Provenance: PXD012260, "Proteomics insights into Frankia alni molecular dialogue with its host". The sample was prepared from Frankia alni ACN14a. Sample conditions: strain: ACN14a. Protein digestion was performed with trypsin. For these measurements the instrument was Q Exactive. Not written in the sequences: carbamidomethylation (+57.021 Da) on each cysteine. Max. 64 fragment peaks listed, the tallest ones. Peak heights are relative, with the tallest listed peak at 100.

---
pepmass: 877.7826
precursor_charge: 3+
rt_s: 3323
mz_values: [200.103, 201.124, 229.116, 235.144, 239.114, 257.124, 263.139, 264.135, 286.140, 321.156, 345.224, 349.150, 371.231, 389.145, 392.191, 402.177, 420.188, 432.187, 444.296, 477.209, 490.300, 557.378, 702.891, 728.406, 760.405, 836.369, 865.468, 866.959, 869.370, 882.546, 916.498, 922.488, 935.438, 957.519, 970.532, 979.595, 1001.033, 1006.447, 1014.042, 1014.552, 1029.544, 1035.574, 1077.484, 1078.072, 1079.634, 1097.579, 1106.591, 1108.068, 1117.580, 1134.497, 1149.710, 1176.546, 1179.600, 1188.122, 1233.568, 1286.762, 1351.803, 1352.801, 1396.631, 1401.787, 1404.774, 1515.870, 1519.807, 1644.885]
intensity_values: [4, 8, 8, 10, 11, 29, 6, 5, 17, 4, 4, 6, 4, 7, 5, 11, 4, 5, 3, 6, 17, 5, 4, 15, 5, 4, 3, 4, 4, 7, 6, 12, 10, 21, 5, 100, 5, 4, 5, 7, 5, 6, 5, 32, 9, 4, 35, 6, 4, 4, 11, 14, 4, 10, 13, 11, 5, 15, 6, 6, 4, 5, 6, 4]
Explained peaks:
| m/z | ion |
|---|---|
| 345.224 | y_3 |
| 444.296 | y_4 |
| 557.378 | y_5 |
| 882.546 | y_8 |
| 979.595 | y_9 |
| 490.300 | y_9++ |
| 1149.710 | y_11 |
| 1286.762 | y_12 |
| 1401.787 | y_13 |
| 1644.885 | y_15 |
| 957.519 | y_18++ |
| 1001.033 | y_19++ |
| 1029.544 | y_20++ |
| 1078.072 | y_21++ |
| 1106.591 | y_22++ |
| 1188.122 | y_23++ |
| 257.124 | b_3 |
| 420.188 | b_4 |
| 477.209 | b_5 |
| 1097.579 | y_22-H2O++ |
| 1179.600 | y_23-NH3++ |
| 239.114 | b_3-H2O |
| 402.177 | b_4-H2O |
| 392.191 | a_4 |
| 200.103 | int AQ |
| 286.140 | int SPT |
| 349.150 | int QYG |
Rank 1: GAQYGPGSPTAGWDHAVPPVELVLGR, near certain
Modified residues: none
Calculated monoisotopic mass: 2630.3241 Da
Mass error: +0.7 ppm
From protein: FMN dependent NADH:quinone oxidoreductase (azoR, Q0RN11)
Location: 140-165
Neutral mass: 2630.326 Da
Stretches of unproven order: G1-Q3, P9-A11, G12-W13, A16-V17, P19-E21, L24-R26